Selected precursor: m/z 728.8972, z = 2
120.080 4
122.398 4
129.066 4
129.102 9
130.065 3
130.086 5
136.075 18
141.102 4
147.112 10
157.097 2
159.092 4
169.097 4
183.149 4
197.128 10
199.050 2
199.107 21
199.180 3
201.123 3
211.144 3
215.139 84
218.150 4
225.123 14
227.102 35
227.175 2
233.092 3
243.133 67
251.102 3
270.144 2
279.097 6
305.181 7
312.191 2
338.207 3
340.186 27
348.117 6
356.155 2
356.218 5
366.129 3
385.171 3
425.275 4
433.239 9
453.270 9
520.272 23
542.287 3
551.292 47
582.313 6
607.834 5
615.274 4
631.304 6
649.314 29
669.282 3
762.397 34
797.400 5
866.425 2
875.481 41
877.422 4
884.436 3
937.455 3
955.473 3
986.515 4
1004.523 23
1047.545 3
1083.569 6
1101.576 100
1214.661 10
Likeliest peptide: EILPELLESGASAK 0.99
Modified residues: none; Chemical formula: C64H109N15O23; Calculated monoisotopic mass: 1455.7821 Da; Mass error: -1.5 ppm; Share of listed intensity explained: 85%; Bond coverage: 11 of 13
Peak identities: int(GA) (129.066), y1-H2O (129.102), y1-NH3 (130.086), y1 (147.112), int(LP-CO) (183.149), int(PE-CO) (199.107), int(IL-CO) (199.180), y2-NH3 (201.123), int(LP) (211.144), a2 (215.139), y2 (218.150), b2-H2O (225.123), int(PE) (227.102), int(IL) (227.175), b2 (243.133), y3 (305.181), b3-H2O (338.207), int(LPE) (340.186), b3 (356.218), a4 (425.275), y5 (433.239), b4 (453.270), y6 (520.272), y11-H2O²⁺ (542.287), y11²⁺ (551.292), b5 (582.313), y12²⁺ (607.834), y7-H2O (631.304), y7 (649.314), y8 (762.397), y9 (875.481), y10-H2O (986.515), y10 (1004.523), y11-H2O (1083.569), y11 (1101.576), y12 (1214.661)

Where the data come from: This one is from Marchantia polymorpha. The protease used was trypsin. Spectra from Orbitrap Exploris 480, fragmentation method HCD.